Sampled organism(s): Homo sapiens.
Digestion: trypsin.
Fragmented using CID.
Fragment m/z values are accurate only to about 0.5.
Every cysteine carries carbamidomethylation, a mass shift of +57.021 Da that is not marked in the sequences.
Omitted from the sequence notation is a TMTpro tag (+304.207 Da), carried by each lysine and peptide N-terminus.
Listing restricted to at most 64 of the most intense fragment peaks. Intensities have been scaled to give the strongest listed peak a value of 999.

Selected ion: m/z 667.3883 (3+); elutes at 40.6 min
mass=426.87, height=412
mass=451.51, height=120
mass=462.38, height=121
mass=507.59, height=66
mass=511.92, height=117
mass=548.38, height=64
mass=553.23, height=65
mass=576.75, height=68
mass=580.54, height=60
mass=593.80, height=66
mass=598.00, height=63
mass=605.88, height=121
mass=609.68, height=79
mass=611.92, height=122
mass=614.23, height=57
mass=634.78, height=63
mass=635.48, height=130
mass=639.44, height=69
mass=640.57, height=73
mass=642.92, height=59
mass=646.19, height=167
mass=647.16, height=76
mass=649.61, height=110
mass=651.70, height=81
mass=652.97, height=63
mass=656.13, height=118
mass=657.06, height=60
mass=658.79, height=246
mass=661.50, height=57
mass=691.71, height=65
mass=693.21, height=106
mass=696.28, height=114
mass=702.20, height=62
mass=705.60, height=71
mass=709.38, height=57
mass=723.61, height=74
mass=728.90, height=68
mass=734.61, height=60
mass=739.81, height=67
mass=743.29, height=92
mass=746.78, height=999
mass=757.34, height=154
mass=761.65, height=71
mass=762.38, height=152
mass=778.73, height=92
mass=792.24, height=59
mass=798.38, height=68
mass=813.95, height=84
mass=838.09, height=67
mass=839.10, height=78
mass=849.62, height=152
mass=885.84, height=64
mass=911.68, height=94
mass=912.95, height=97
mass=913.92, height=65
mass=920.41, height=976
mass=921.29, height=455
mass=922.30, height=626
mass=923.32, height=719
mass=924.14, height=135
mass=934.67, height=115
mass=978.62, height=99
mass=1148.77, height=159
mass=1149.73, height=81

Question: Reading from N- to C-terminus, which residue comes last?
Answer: Arginine (R).

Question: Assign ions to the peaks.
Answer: b2++ (426.87), b3++ (462.38), b4++ (511.92), b6++ (611.92), y6+ (778.73), b9++ (813.95), y7+ or b10++ (849.62), y8+ (978.62), y10+ (1148.77), y10+ isotope (1149.73)

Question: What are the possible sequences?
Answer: KDAVEAYQLAQR [confident]

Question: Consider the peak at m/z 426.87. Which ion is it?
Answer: m/z 426.87 represents b2++, namely the first 2 residues (KD), charge 2+.

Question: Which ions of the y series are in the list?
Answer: y6, y8 and y10.

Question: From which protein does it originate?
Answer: Deubiquitinase MYSM1 (MYSM1, Q5VVJ2), residues 483 to 494.

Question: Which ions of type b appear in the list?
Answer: b2, b3, b4, b6 and b9.